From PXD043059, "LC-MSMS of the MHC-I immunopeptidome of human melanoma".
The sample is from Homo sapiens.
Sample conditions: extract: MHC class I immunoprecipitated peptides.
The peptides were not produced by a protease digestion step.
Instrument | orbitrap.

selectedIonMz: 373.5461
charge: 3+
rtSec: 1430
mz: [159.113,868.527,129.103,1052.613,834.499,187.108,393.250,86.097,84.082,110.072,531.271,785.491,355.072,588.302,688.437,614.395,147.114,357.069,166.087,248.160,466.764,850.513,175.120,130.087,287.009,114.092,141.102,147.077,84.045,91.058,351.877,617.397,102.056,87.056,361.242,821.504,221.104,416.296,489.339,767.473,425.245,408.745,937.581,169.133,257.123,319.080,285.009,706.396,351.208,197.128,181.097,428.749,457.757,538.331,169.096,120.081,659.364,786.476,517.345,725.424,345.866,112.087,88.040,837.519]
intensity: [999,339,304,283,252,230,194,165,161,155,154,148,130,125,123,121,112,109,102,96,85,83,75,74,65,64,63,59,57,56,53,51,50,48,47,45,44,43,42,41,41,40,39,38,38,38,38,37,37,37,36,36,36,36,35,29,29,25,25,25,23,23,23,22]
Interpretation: SVM[Oxidation]PAQKITK [99%]
PTMs: oxidation on M3
Bond coverage: 8 of 9
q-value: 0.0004
From protein: Serine/threonine-protein kinase Nek1 (NEK1, Q96PY6)
Residues: 301-310
Species: Homo sapiens
Order not fixed by the main ion series: S1-V2
Fragment ions:
immonium Q-NH3: 84.045
immonium K-NH3: 84.082
immonium L/I: 86.097
y1-H2O: 129.103
y1-NH3: 130.087
y1: 147.114
a2: 159.113
b2-H2O: 169.096
b2: 187.108
y2: 248.160
y3: 361.242
y7++: 393.250
y8-H2O++: 457.757
y8++: 466.764
y4: 489.339
y5: 617.397
y6: 688.437
y7-H2O: 767.473
y7: 785.491
y8-CH4SO: 868.527